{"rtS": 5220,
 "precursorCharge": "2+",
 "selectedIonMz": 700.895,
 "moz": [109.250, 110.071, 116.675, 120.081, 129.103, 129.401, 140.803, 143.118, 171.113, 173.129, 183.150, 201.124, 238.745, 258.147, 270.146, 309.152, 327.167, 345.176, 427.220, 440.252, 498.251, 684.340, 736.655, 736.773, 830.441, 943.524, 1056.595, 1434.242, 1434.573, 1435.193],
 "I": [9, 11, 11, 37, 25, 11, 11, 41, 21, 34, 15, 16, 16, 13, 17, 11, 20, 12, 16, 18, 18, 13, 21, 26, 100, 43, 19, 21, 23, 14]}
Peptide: GISSLLPSLEAWK
Est. probability: 90%
Lower-ranked matches: -
PTMs: none | Elemental formula: C65H105N15O19 | Calculated monoisotopic mass: 1399.7711 Da | Explained intensity: 59% | Bond coverage: 5 of 12 | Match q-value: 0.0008 | Observed mass: 1399.775 Da | Specificity: one end was not made by the enzyme | Order not fixed by the main ion series: G1-I2, P7-K13
Fragment assignments: 830.441 [y7+], 943.524 [y8+], 143.118 [a2+], 173.129 [int(IS-CO)], 129.103 [y1-H2O+], 171.113 [b2+], 327.167 [b4-H2O+], 1056.595 [y9+], 440.252 [b5-H2O+], 201.124 [int(IS)], 427.220 [int(PSLE)], 684.340 [int(PSLEAW)], 258.147 [b3+], 345.176 [b4+]

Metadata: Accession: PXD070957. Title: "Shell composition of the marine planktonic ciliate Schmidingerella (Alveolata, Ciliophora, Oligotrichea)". Conditions of this sample: organism: Schmidingerella; strain: SPMC 176; material: shells; medium: artificial seawater with f/2 medium, fed Heterocapsa triquetra and Isochrysis galbana; extract: proteinase K then trypsin digest. Protein digestion was performed with trypsin. Spectra were recorded on Q Exactive using HCD fragmentation.